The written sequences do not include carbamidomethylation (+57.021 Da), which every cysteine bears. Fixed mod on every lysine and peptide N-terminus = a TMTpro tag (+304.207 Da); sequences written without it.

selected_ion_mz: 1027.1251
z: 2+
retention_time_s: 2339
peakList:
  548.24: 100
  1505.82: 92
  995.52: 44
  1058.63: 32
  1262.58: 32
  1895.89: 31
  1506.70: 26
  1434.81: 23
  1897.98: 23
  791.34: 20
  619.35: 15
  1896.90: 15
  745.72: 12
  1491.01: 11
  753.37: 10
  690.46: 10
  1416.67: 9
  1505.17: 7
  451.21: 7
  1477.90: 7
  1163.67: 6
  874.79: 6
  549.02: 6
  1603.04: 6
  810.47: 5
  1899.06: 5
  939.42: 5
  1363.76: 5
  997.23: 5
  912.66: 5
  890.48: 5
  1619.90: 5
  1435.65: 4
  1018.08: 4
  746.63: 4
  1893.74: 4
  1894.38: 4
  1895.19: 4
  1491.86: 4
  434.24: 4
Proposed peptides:
1) EEKPAVTAAPK, 99%
Mods: only the fixed ones
Formula: C74[13C]21H160N16[15N]6O26
Error: -2.2 ppm
Bonds covered: 9 of 10
Observed mass: 2052.236 Da
Order not shown by the fragments: P4-A5
Explained peaks: 451.21 y1; 548.24 y2; 619.35 y3; 690.46 y4; 745.72 y9²⁺; 753.37 b9²⁺; 791.34 y5; 810.47 y10²⁺; 890.48 y6; 995.52 b3; 1018.08 p-H2O²⁺; 1058.63 y8; 1163.67 b5; 1262.58 b6; 1363.76 b7; 1416.67 b8-H2O; 1434.81 b8; 1435.65 b8 iso1; 1477.90 a9; 1491.01 y9; 1491.86 y9 iso1; 1505.82 b9; 1506.70 b9 iso1; 1619.90 y10

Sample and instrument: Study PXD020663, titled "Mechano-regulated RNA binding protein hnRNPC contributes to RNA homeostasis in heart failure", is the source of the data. Sample organism: Homo sapiens. The protease used was trypsin. Setup: Orbitrap Fusion Lumos, CID. Fragment masses are of low resolution, good to about 0.5 m/z.